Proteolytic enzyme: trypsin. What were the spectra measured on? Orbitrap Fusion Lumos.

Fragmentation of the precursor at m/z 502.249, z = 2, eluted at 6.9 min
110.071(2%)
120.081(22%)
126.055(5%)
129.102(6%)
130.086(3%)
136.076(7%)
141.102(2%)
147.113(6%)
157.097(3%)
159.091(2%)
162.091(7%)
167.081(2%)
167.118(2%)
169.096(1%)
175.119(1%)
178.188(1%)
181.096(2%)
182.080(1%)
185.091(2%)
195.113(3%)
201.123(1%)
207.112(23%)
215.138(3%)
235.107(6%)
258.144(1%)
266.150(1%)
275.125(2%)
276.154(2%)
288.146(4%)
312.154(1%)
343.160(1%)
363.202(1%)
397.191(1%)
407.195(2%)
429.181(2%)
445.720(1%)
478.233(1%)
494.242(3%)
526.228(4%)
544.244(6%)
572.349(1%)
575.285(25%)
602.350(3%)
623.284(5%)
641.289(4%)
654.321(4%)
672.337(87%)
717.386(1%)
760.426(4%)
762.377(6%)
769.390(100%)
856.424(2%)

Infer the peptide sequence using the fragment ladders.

The 2+ precursor ion, m/z 502.249, has neutral mass 1002.483 Da.

The y ladder begins at 19.018 (water plus a proton) and is read from the C-terminus:
y1 147.113: +128.095 = K
y2 276.154: +129.041 = E
y3 407.195: +131.041 = M
y4 478.233: +71.038 = A
y5 575.285: +97.052 = P
y6 672.337: +97.052 = P
y7 769.390: +97.053 = P
y8 856.424: +87.034 = S
MH+ exceeds the last y ion by 147.07, corresponding to F

The matched sequence, FSPPPAMEK, has a theoretical mass of 1002.484 Da.

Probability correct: 99%
Annotation:
imm(F): 120.081
y1-H2O: 129.102
y1-NH3: 130.086
int(PA-CO): 141.102
y1: 147.113
int(SP-CO): 157.097
int(SP-H2O): 167.081
int(PP-CO): 167.118
int(PA): 169.096
int(SP): 185.091
int(PP): 195.113
a2: 207.112
b2: 235.107
y2-H2O: 258.144
int(PPA): 266.150
y2: 276.154
y5++: 288.146
int(PPPA): 363.202
int(PPAM): 397.191
y3: 407.195
int(PAME): 429.181
y4: 478.233
int(PPPAM): 494.242
int(PPAME): 526.228
y5: 575.285
int(PPPAME): 623.284
y6-H2O: 654.321
y6: 672.337
y7: 769.390
y8: 856.424